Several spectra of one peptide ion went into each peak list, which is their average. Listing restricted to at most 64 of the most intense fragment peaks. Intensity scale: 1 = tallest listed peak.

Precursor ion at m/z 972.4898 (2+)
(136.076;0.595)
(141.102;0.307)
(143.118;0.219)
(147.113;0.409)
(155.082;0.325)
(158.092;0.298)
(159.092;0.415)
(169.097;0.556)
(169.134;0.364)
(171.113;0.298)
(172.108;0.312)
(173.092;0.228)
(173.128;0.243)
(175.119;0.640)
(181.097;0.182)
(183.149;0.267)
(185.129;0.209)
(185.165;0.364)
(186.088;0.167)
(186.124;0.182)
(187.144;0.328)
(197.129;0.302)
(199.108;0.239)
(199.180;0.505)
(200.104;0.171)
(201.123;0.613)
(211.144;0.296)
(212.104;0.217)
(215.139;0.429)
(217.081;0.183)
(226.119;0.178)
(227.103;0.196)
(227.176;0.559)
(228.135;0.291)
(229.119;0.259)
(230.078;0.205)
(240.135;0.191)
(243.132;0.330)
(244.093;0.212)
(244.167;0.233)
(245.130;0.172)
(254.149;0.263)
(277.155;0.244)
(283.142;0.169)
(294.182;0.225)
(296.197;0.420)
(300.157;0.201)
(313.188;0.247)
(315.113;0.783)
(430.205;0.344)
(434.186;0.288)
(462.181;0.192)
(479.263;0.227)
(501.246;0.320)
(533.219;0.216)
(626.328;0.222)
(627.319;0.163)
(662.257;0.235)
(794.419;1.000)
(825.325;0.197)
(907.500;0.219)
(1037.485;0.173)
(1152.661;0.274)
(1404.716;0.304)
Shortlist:
1. PGC(+57.02)FAEYLVIPAFNAFK: 0.99
Modifications: carbamidomethylation on C3
Calculated monoisotopic mass: 1942.9651 Da
Protein match: L-threonine 3-dehydrogenase (tdh, P07913)
Order not shown by the fragments: P1-G2, L8-V9, P11-A12, N14-A15
Peak labels:
147.113	y1
294.182	y2
479.263	y4
626.328	y5
794.419	y7
907.500	y8
155.082	b2
315.113	b3
462.181	b4
533.219	b5
662.257	b6
825.325	b7
1037.485	b9
277.155	y2-NH3
434.186	a4
430.205	int PAFN
501.246	int PAFNA
136.076	imm(Y)

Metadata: The biological material was derived from Escherichia coli. Fragmentation mode: HCD.